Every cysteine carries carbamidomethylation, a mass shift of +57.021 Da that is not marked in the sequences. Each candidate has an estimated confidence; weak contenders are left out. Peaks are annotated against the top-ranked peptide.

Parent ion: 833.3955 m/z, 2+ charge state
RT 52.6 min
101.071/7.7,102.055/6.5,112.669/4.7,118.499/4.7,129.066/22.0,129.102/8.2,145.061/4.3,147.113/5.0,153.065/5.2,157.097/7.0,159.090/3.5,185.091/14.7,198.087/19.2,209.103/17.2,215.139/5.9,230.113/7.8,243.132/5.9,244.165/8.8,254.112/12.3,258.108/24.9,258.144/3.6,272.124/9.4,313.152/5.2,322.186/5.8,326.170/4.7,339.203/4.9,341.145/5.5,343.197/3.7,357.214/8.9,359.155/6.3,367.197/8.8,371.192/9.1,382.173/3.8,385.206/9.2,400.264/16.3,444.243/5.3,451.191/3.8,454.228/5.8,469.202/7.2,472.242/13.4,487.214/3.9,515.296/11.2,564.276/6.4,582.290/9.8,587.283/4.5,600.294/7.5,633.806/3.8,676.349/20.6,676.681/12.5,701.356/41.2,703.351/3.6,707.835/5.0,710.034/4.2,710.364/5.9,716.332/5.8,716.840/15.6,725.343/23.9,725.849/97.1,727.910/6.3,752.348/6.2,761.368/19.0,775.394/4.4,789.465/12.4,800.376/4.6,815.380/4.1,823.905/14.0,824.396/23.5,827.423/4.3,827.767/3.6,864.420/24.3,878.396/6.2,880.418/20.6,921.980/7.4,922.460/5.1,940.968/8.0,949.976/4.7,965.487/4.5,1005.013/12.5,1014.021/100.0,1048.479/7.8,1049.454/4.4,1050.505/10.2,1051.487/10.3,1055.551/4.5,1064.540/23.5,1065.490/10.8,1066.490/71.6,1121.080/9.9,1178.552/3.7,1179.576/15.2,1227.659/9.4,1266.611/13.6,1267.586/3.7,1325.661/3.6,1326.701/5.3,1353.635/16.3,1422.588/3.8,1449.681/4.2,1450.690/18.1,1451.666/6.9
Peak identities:
147.113: y1
244.165: y2
400.264: y3
515.296: y4
701.356: y6
864.420: y7
1066.490: y8
1179.576: y9
1266.611: y10
633.806: y10++
1353.635: y11
1450.690: y12
725.849: y12++
761.368: y13++
145.061: b2
313.152: b4
487.214: b6
600.294: b7
129.102: y1-H2O
1048.479: y8-H2O
1049.454: y8-NH3
716.840: y12-H2O++
198.087: b3-H2O
382.173: b5-H2O
469.202: b6-H2O
582.290: b7-H2O
824.396: prec-H2O++
157.097: PS-CO internal
185.091: PS internal
254.112: PSS-H2O internal
272.124: PSS internal
385.206: PSSI internal
587.283: PSSIW(ox) internal
102.055: imm. E
159.090: imm. W
Best hit: GSAPSSIW(ox)YGEDRPK
Chance of being right: 0.75
Runners-up: something else 0.25

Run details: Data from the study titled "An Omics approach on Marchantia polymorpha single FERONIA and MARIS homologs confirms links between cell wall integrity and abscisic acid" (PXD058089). This one is from Marchantia polymorpha. Experimental condition: run type: fraction series; material: thallus with rhizoids; pooled conditions: Tak-1, Tak-2, Mpfer-1, Mpmri-1; extract: strong cation exchange fractionation; fraction: SCX fraction 8. Proteins were proteolysed with trypsin. Spectra from Q Exactive Plus, fragmentation method HCD.